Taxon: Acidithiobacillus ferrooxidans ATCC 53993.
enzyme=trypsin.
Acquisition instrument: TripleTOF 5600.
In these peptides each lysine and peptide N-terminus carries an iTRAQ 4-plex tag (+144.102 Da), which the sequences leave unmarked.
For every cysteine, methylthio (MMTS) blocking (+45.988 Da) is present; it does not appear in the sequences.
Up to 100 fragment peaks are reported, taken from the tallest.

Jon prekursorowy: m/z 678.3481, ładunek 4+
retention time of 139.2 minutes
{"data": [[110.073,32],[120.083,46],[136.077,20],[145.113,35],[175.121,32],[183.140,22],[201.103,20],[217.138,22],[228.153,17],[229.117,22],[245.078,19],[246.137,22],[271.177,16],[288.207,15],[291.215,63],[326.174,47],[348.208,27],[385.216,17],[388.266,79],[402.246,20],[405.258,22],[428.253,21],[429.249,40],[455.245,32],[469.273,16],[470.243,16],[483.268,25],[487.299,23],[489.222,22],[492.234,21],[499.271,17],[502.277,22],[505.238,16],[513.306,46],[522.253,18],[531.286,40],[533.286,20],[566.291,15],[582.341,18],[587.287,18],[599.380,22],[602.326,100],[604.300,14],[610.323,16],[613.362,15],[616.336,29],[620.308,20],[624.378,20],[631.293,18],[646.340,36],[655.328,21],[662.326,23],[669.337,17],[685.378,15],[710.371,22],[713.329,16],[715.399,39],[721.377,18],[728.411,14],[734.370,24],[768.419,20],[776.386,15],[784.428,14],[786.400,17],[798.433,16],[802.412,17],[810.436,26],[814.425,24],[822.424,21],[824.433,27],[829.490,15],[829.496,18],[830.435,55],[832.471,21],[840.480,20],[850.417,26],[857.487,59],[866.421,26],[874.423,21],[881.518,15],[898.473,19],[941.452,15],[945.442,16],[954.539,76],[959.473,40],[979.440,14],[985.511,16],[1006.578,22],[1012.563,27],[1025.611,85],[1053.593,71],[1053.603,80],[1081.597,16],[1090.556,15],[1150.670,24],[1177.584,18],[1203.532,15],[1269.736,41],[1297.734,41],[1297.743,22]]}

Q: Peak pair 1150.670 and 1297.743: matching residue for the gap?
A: Subtraction gives 147.073, which matches the residue mass of phenylalanine (F) (147.068).

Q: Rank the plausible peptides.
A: ILNRSEPVPFPLDEEDIAENLR
Match probability: 0.99

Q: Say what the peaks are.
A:
120.083	immonium F
175.121	y1
271.177	y2-NH3
288.207	y2
385.216	y3-NH3
402.246	y3
429.249	b6²⁺
469.273	b7-NH3²⁺
531.286	y4
602.326	y5
715.399	y6
829.496	a6
830.435	y7
840.480	b6-NH3
857.487	b6
941.452	y8-H2O
954.539	b7
959.473	y8
1025.611	a8
1053.603	b8
1090.556	b18²⁺
1150.670	b9
1203.532	y10
1269.736	a10
1297.743	b10

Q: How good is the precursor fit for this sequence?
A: Error -17.0 ppm vs. calculated m/z 678.3597.

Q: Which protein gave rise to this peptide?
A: Aspartate--tRNA(Asp/Asn) ligase (aspS, B5EJL3), residues 101 to 122.

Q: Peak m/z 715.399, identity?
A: m/z 715.399 is labelled y6, which refers to the last 6 residues (IAENLR), charge 1+.